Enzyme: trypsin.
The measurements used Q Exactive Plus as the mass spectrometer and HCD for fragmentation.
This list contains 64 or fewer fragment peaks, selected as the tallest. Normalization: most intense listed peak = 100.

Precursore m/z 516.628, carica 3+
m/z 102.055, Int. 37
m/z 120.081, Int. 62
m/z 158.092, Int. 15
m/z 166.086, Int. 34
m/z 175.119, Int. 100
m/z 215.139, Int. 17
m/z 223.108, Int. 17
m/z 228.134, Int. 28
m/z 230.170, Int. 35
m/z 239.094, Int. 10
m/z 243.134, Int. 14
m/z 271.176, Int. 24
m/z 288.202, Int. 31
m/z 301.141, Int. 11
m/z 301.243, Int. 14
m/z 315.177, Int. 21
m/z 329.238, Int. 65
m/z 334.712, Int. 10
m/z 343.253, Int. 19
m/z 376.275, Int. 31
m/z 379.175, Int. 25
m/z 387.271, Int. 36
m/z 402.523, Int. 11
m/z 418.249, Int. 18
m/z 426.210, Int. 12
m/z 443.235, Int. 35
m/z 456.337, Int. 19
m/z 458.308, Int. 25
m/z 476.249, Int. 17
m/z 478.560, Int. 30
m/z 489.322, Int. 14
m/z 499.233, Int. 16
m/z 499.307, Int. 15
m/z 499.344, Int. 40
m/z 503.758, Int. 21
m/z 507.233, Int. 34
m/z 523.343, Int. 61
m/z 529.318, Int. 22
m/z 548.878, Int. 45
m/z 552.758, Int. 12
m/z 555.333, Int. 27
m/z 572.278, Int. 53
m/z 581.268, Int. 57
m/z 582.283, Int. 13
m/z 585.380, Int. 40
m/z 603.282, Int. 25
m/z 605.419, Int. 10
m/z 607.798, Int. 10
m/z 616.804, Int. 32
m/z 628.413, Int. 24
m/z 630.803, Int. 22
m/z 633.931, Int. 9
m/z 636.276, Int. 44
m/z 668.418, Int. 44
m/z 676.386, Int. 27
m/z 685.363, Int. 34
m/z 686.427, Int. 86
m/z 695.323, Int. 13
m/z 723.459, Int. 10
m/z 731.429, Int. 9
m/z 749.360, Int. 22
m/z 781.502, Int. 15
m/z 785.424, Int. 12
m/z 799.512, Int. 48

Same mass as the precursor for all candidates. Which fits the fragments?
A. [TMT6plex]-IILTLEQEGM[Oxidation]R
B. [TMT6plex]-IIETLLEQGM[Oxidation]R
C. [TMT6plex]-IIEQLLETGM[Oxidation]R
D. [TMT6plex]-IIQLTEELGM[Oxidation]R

It's B: [TMT6plex]-IIETLLEQGM[Oxidation]R.

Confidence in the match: almost certain
Peak identities: 102.055 (imm(E)), 158.092 (y1-NH3), 175.119 (y1), 230.170 (tag ion), 315.177 (y3-CH4SO), 343.253 (b1), 379.175 (y3), 443.235 (y4-CH4SO), 456.337 (b2), 507.233 (y4), 572.278 (y5-CH4SO), 585.380 (b3), 636.276 (y5), 668.418 (b4-H2O), 685.363 (y6-CH4SO), 686.427 (b4), 749.360 (y6), 781.502 (b5-H2O), 799.512 (b5)